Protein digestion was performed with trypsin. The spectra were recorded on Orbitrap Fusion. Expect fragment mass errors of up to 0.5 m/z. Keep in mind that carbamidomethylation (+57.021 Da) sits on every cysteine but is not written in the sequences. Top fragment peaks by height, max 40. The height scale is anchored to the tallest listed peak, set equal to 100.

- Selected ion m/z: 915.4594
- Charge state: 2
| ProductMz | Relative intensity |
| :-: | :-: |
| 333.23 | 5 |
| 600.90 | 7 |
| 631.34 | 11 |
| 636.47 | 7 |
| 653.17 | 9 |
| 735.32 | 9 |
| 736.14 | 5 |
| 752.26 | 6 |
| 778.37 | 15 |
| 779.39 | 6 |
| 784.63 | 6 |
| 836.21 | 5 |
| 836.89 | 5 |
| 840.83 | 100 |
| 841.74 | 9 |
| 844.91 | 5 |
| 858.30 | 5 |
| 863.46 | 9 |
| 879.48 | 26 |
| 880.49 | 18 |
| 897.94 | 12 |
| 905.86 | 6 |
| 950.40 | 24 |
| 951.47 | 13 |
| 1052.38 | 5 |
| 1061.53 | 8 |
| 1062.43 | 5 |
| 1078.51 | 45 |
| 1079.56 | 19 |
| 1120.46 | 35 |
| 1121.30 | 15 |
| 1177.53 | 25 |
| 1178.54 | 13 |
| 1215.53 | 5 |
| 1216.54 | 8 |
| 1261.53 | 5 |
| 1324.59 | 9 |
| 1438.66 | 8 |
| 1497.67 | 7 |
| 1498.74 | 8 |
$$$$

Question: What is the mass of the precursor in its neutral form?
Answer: Take the m/z, subtract 1.00728, multiply what remains by 2, and you get 1828.904 Da.

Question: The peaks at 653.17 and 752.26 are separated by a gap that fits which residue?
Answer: Observed 99.09, residue mass 99.07, matched to valine (V).

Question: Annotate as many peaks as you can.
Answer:
333.23  y3
631.34  y6
778.37  y7
879.48  y8
950.40  y9
1078.51  y10
1177.53  y11
1324.59  y12
1438.66  y13
784.63  y14(2+)
653.17  b5
752.26  b6
1052.38  b9
1497.67  b13
1061.53  y10-NH3
735.32  b6-NH3
863.46  b7-NH3
736.14  b6-NH3 isotope
779.39  y7 isotope
1062.43  y10-NH3 isotope
1079.56  y10 isotope
1178.54  y11 isotope
1498.74  b13 isotope

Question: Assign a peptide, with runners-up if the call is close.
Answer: YVENFVQATFNALGEK (prob. 99%)